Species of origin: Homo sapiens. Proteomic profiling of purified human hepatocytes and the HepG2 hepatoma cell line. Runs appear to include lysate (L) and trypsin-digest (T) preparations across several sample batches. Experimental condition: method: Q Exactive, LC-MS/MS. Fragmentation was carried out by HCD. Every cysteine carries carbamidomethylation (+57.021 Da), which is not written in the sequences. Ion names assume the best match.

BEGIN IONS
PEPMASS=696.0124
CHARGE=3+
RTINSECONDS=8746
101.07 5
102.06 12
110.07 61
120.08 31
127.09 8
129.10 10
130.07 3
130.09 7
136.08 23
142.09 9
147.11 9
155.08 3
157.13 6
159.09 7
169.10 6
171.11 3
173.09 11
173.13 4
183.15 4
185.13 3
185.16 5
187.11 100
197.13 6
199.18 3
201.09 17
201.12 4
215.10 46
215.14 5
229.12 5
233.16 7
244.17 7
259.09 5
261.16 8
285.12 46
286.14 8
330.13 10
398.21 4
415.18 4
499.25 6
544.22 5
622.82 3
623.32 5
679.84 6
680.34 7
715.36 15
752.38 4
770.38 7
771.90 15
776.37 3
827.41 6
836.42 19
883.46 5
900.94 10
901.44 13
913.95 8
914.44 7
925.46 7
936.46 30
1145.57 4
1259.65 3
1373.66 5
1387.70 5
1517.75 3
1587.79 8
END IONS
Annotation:
m/z 285.12: y2
m/z 398.21: y3
m/z 499.25: y4
m/z 925.46: y8
m/z 622.82: y10++
m/z 679.84: y11++
m/z 715.36: y12++
m/z 771.90: y13++
m/z 836.42: y14++
m/z 900.94: y15++
m/z 936.46: y16++
m/z 215.10: b2
m/z 286.14: b3
m/z 415.18: b4
m/z 544.22: b5
m/z 680.34: b12++
m/z 1587.79: b14
m/z 901.44: b16++
m/z 827.41: y14-H2O++
m/z 187.11: a2
m/z 157.13: internal IA-CO
m/z 171.11: internal VA
m/z 173.09: internal AE-CO
m/z 185.13: internal IA
m/z 197.13: internal TL-H2O
m/z 201.09: internal AE
m/z 201.12: internal LD-CO
m/z 215.14: internal TL
m/z 229.12: internal LD
m/z 259.09: internal EE
m/z 330.13: internal AEE
m/z 102.06: immonium E
m/z 110.07: immonium H
m/z 136.08: immonium Y
Proposed peptides:
1. DVAEEIANYRPTLDTLHE, 0.90
Modifications: none
Formula: C90H140N24O33
Calculated monoisotopic mass: 2085.0015 Da
Precursor mass error: +6.7 ppm
From protein: Spectrin beta chain, non-erythrocytic 1 (SPTBN1, Q01082)
Location: 788-805
Organism: Homo sapiens
Precursor neutral mass: 2085.015 Da